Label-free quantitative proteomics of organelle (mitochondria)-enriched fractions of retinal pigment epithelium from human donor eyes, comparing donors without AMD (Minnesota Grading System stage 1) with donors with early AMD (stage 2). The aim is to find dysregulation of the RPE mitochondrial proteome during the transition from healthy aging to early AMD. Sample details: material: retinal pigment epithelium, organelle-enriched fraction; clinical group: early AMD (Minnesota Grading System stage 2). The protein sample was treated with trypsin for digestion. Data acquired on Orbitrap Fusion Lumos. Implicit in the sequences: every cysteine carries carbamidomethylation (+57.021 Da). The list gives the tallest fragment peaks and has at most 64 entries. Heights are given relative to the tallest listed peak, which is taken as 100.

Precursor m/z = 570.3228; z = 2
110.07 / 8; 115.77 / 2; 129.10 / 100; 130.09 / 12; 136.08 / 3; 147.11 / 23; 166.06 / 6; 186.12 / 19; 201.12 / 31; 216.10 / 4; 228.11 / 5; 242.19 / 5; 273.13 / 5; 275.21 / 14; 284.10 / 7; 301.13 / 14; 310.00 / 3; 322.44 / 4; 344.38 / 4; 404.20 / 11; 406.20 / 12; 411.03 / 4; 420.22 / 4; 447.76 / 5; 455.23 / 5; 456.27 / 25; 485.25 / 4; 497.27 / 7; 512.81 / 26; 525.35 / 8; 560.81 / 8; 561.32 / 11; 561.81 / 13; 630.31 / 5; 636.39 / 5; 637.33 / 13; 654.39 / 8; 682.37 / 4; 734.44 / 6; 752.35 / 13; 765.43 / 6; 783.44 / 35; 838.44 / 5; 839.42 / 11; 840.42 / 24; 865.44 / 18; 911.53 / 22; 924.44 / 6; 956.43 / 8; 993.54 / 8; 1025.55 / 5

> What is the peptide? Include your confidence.
1. DLKEEHLKK 0.99

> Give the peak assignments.
129.10 is y1-H2O, 783.44 is y6, 201.12 is a2, 512.81 is y8++, 456.27 is y7++, 147.11 is y1, 911.53 is y7, 865.44 is b7, 275.21 is y2, 561.81 is prec-NH3++, 752.35 is b6, 130.09 is y1-NH3, 561.32 is prec-H2O++, 654.39 is y5, 993.54 is b8, 525.35 is y4, 110.07 is H immonium, 497.27 is b8++, 765.43 is y6-H2O, 636.39 is y5-H2O, 242.19 is int LK, 447.76 is y7-NH3++

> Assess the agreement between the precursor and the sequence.
The deviation from the calculated m/z of 570.3246 is -3.1 ppm.

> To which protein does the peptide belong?
3-oxoacyl-[acyl-carrier-protein] reductase (CBR4, Q8N4T8), residues 188 to 196.

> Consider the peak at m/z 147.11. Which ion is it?
The ion at m/z 147.11 is y1, corresponding to the last residue (K), charge 1+.

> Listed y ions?
y1, y2, y4, y5, y6, y7 and y8.